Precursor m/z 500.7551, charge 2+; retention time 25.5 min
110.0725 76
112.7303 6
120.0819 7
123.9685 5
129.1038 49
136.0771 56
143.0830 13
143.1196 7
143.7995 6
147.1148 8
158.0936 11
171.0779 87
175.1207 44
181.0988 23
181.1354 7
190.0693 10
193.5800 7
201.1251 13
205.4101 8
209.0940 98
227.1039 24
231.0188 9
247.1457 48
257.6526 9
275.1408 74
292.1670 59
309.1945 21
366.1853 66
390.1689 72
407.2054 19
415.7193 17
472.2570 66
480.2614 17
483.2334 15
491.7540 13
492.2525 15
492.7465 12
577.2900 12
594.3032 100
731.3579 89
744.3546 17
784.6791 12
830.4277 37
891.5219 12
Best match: (+42.01)-QVHNSFAR
Match confidence: high
Error: +7.0 ppm | Backbone bonds with an ion: 5 of 7 | Protein match: Ubiquitin carboxyl-terminal hydrolase isozyme L5 (UCHL5, Q9Y5K5) | Position in protein: 138-145 | Species: Homo sapiens | Observed mass: 999.496 Da | Order not shown by the fragments: S5-A7
Explained peaks: imm(H) 110.0725, imm(F) 120.0819, a1+ 143.0830, y1-NH3+ 158.0936, b1+ 171.0779, y1+ 175.1207, y6++ 366.1853, b3+ 407.2054, y7++ 415.7193, y4+ 480.2614, precursor-H2O++ 491.7540, precursor-H2O++ isotope 492.2525, y5+ 594.3032, y6+ 731.3579, y7+ 830.4277

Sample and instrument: The biological material was derived from Homo sapiens. Enzymatic digestion was performed using trypsin. Fragmentation used: HCD.